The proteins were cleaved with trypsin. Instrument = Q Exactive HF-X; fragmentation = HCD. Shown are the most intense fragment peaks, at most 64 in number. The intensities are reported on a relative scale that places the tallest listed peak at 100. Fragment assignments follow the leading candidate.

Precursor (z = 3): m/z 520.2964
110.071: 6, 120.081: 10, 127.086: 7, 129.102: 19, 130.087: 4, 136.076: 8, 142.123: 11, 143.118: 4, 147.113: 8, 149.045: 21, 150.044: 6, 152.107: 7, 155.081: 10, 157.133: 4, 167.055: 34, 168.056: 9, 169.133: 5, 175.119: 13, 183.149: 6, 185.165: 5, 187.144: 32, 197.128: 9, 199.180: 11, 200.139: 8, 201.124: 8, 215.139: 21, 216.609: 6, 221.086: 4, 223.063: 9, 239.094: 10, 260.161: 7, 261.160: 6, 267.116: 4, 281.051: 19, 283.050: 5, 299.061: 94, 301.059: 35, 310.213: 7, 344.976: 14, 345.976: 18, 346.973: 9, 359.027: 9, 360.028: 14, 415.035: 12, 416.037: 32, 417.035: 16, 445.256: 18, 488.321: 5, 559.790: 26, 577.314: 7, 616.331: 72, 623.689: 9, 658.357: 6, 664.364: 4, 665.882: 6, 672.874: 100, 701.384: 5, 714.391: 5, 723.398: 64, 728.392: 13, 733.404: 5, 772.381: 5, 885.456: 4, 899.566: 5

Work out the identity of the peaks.
- y1 +R, 175.119
- y5, 577.314
- y7 +GV, 733.404
- y8++ +R, 445.256
- y10++ +ND, 559.790
- y11++ +L, 616.331
- y12++ +I, 672.874
- y13++ +T, 723.398
- b2 +LT, 215.139
- y12-NH3++, 664.364
- y13-H2O++, 714.391
- b2-H2O, 197.128
- b3-H2O, 310.213
- a2, 187.144

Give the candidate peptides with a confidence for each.
LTILNDRGVGMLTR
Confidence: 0.99
Also possible: none in contention

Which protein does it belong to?
Nck-associated protein 1 (Nckap1, P28660), residues 17 to 30.

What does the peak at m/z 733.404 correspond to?
You are looking at y7 at m/z 733.404, which corresponds to the last 7 residues (GVGMLTR), charge 1+.